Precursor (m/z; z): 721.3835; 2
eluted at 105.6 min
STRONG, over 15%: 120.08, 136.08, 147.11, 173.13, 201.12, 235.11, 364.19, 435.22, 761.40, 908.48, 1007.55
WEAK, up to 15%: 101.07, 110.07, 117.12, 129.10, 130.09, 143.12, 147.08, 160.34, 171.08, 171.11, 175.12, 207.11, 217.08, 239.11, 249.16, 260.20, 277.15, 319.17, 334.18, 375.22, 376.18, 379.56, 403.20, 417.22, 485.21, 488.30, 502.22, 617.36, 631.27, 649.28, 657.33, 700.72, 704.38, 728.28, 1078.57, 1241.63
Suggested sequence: SIYAVFGSEIDLK
Probability: 0.99
Monoisotopic mass: 1440.7500 Da | Error: +1.7 ppm | Matched intensity: 85% | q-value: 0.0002 | Protein's organism: Mus musculus | Residues the ladder does not order: S1-I2
Fragment annotation: 120.08: imm F | 129.10: y1-H2O | 130.09: y1-NH3 | 136.08: imm Y | 143.12: int. AV-CO | 147.11: y1 | 171.11: int. AV | 173.13: a2 | 201.12: b2 | 207.11: int. YA-CO | 217.08: int. SE | 235.11: int. YA | 249.16: int. IY-CO | 260.20: y2 | 277.15: int. IY | 334.18: int. YAV | 364.19: b3 | 375.22: y3 | 417.22: b4-H2O | 435.22: b4 | 488.30: y4 | 617.36: y5 | 704.38: y6 | 761.40: y7 | 908.48: y8 | 1007.55: y9 | 1078.57: y10 | 1241.63: y11

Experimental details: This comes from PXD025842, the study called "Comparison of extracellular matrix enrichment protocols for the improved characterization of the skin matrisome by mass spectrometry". The sample analysed here came from Mus musculus. The sample: material: back skin; extract: enzymatic decellularization (phospholipase A2). Enzyme used for proteolysis: trypsin. Spectra were acquired on Q Exactive HF.